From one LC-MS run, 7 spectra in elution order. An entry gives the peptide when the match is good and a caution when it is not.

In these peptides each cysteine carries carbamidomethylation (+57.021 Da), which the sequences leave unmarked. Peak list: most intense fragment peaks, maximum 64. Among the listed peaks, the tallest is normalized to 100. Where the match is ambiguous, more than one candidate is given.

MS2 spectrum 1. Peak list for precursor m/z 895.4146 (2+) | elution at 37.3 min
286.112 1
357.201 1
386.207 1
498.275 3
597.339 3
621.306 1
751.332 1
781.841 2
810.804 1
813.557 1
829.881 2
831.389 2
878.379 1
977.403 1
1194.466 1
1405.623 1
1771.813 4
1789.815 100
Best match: MPGVLVTDFNQGTTSGK plus a potassium ion in place of a proton (+37.956 Da), site not determined - toss-up
Peak annotations:
- 1789.815: precursor
- 597.339: b6
- 498.275: b5
- 829.881: y16++
- 1405.623: y13

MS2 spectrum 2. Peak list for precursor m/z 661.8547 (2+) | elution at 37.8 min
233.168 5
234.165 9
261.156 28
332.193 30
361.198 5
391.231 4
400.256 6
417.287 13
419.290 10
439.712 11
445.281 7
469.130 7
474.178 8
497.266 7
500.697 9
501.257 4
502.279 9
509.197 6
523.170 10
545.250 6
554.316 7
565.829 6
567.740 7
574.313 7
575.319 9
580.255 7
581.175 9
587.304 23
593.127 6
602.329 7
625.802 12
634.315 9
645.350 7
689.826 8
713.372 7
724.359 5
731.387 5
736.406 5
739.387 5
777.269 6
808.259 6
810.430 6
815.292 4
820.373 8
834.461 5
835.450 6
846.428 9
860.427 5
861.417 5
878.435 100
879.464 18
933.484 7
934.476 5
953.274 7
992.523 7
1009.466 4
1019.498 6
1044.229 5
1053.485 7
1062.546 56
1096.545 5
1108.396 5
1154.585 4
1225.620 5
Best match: IFAIPGHPIAGTE - likely
Peak annotations:
- 878.435: y9
- 1062.546: y11
- 332.193: b3
- 261.156: b2
- 587.304: y6
- 439.712: y9++
- 445.281: b4
- 233.168: a2
- 860.427: y9-H2O
- 724.359: y7
- 736.406: b7

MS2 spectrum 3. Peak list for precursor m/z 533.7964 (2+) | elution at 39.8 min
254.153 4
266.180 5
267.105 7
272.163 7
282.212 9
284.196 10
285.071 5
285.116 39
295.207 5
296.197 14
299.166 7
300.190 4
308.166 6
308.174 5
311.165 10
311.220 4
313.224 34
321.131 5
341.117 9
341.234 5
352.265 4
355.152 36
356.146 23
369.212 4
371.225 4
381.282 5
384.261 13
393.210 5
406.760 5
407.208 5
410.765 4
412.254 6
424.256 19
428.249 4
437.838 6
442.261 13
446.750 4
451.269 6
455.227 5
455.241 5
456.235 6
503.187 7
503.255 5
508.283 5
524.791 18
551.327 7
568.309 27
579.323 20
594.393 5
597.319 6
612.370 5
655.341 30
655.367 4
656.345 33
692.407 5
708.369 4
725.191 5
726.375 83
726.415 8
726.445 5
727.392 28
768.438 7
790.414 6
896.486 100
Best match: GLGIASIVAHE - near certain
Precursor mass error: -3.4 ppm
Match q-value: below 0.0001
Peak annotations:
- 896.486: y9
- 726.375: y7
- 285.116: y2
- 655.341: y6
- 568.309: y5
- 524.791: precursor-H2O++
- 384.261: a5
- 284.196: internal LGI
- 267.105: y2-H2O
- 272.163: internal IAS
- 451.269: b10-H2O++
- 412.254: b5
- 455.227: y4
- 612.370: b7
- 300.190: internal SIV
- 708.369: y7-H2O
- 371.225: internal ASIV

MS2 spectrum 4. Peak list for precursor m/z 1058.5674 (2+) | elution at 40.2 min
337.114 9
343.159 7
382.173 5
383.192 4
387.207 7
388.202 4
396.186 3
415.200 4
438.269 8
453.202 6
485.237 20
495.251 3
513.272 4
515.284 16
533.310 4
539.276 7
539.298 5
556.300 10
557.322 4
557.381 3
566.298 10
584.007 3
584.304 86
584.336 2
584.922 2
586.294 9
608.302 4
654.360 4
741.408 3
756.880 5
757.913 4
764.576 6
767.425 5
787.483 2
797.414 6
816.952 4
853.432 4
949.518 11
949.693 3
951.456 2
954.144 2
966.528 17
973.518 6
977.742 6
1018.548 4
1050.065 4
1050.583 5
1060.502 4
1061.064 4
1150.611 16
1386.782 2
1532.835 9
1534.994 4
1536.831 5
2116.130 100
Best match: GLGDAAVPATIPAPVEAAPAKAE - very likely
Precursor mass error: -0.4 ppm
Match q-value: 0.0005
Peak annotations:
- 2116.130: precursor
- 584.304: b7
- 485.237: b6
- 966.528: b11
- 515.284: y5
- 1150.611: y12
- 949.518: b21++
- 566.298: b7-H2O
- 1532.835: y16
- 343.159: b4
- 973.518: y21++
- 853.432: b10
- 1050.065: precursor-NH3++
- 757.913: y16-H2O++
- 396.186: b5-H2O

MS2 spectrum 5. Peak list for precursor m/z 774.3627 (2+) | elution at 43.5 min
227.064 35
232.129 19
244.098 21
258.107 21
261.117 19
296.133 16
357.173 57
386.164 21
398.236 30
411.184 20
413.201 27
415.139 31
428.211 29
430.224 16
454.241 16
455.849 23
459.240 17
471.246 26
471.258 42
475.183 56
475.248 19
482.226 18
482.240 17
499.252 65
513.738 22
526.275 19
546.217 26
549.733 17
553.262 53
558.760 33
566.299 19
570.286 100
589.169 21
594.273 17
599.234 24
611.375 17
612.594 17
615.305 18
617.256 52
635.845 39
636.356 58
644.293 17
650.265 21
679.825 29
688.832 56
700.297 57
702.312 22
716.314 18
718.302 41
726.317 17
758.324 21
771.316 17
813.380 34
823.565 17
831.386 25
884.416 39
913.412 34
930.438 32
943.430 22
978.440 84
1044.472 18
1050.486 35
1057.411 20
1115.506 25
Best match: DQLAAAPDFDAATLE - very likely
Precursor mass error: -2.8 ppm
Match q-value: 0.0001
Peak annotations:
- 570.286: b6
- 978.440: y9
- 499.252: b5
- 357.173: b3
- 475.183: internal PDFD
- 553.262: b6-NH3
- 617.256: internal PDFDAA
- 471.258: a5
- 227.064: b2-NH3
- 428.211: b4
- 546.217: internal PDFDA
- 1115.506: b11
- 258.107: internal DAA
- 411.184: b4-NH3
- 1044.472: b10
- 482.226: b5-NH3

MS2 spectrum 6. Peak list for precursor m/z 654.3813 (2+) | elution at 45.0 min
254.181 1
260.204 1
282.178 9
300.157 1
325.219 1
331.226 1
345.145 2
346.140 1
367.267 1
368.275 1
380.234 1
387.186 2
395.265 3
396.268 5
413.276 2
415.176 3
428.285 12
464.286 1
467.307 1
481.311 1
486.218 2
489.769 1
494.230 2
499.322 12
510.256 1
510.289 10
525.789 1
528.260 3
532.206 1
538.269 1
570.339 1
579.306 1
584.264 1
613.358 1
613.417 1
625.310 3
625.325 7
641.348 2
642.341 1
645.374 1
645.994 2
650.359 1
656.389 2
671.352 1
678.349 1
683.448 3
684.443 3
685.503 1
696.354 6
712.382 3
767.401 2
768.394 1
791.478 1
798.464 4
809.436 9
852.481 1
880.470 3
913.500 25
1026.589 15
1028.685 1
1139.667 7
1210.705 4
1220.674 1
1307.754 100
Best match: PALLDDAIAPALK - near certain
Precursor mass error: -1.2 ppm
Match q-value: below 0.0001
Peak annotations:
- 1307.754: precursor
- 913.500: y9
- 1026.589: y10
- 428.285: y4
- 499.322: y5
- 510.289: b5
- 282.178: b3
- 809.436: b8
- 1139.667: y11
- 625.325: b6
- 696.354: b7
- 798.464: y8
- 1210.705: y12
- 395.265: b4
- 880.470: b9
- 683.448: y7
- 367.267: a4
- 645.374: precursor-H2O++
- 852.481: a9
- 570.339: y11++
- 300.157: internal DAI
- 678.349: b7-H2O

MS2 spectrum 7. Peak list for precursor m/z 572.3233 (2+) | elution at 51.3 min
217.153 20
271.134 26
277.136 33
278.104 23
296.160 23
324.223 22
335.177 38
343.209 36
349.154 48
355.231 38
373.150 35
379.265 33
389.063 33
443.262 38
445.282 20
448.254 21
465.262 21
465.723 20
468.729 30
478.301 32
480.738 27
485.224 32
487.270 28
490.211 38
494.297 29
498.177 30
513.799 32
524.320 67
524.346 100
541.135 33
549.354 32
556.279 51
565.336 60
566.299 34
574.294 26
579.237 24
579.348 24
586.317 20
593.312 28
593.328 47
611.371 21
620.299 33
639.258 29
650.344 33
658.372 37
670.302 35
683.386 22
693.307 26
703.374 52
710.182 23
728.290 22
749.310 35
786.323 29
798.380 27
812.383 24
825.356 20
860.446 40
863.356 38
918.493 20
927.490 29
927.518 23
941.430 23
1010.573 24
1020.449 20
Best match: ANYLASPPLVV - toss-up
Peak annotations:
- 524.346: y5
- 349.154: b3
- 620.299: b6
- 927.490: b9
- 611.371: y6
- 217.153: y2

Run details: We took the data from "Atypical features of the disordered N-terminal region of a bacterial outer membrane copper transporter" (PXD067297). Source species: Caulobacter vibrioides NA1000. Digestion was done with trypsin. For these measurements the instrument was timsTOF Pro.